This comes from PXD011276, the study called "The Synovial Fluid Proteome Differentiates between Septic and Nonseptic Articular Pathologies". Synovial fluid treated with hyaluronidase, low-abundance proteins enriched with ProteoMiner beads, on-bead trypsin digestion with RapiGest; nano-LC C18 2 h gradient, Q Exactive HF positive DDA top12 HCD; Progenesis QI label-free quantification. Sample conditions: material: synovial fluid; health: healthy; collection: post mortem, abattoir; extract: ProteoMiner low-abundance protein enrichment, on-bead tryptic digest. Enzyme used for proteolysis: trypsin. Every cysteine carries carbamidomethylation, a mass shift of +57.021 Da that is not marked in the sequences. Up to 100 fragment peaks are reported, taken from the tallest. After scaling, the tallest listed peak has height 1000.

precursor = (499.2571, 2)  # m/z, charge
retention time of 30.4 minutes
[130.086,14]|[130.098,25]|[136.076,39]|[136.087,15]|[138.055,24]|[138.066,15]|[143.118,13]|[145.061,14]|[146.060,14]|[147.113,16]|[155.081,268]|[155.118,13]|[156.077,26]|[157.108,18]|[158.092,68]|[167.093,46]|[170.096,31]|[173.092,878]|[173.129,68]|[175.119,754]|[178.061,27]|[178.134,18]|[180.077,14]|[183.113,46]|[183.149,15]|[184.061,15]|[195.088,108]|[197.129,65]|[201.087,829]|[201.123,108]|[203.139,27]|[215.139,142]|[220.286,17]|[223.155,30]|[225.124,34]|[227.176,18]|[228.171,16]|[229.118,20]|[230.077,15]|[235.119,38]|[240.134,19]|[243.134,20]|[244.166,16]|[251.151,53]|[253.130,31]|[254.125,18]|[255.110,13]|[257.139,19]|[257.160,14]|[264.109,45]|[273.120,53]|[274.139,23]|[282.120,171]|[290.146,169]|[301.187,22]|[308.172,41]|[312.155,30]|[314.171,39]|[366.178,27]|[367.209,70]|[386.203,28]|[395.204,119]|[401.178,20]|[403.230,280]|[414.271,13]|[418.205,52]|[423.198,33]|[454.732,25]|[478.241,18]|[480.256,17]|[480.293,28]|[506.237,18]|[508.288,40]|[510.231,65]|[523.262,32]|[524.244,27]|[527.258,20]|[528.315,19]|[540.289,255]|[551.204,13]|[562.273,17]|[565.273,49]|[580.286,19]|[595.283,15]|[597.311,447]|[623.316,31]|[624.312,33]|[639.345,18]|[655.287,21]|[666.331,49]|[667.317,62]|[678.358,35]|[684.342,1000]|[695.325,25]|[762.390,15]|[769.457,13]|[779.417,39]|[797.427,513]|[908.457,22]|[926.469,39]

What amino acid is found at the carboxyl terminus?
The residue is arginine (R).

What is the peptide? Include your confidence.
HLGSEALDR, highly likely

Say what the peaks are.
175.119  y1
290.146  y2
403.230  y3
251.151  b2
308.172  b3
395.204  b4
524.244  b5
595.283  b6
157.108  y1-H2O
158.092  y1-NH3
273.120  y2-NH3
386.203  y3-NH3
506.237  b5-H2O
223.155  a2
367.209  a4

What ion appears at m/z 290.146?
m/z 290.146: y2, the last 2 residues (DR), charge 1+.

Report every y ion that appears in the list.
y1, y2 and y3.